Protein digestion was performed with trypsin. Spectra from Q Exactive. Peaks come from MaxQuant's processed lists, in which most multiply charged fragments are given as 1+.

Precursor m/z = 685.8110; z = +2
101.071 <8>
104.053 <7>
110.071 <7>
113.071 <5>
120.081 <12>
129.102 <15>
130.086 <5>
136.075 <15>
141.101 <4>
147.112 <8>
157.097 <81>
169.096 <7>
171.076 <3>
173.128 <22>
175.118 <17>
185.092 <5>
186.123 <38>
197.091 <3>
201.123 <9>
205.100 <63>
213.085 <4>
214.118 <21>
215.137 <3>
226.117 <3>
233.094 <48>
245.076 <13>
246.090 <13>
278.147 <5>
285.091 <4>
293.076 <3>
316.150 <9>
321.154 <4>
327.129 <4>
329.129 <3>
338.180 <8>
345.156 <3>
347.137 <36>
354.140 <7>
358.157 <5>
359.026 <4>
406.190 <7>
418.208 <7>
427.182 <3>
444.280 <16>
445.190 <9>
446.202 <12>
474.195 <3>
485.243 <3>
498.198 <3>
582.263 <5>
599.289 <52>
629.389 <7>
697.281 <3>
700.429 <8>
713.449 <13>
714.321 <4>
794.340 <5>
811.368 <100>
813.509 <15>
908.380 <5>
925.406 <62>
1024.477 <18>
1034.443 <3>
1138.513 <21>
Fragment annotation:
ion	m/z
immonium M	104.053
immonium F	120.081
immonium Y	136.075
y1	175.118
internal PD-CO	185.092
internal NV-CO	186.123
a2	205.100
internal PD	213.085
internal NV	214.118
b2	233.094
internal MN	246.090
y2-NH3	321.154
internal NPD	327.129
b3-H2O	329.129
y2	338.180
internal MNV	345.156
b3	347.137
y6++	406.190
a4	418.208
b4	446.202
internal PDNF	474.195
y3	485.243
y4-NH3	582.263
y4	599.289
y5-NH3	697.281
y5	714.321
y6-NH3	794.340
y6	811.368
y7-NH3	908.380
y7	925.406
y8	1024.477
y9	1138.513
First choice: TMNVNPDNFYR - almost certain
Modified residues: none
Chemical formula: C59H87N17O19S
Calculated mass: 1369.6085 Da
Bonds covered: 9 of 10
Protein: Sec63 complex subunit (DASC09_056110, A0AAV5QV23)
Protein positions: 145-155
Order not fixed by the main ion series: T1-M2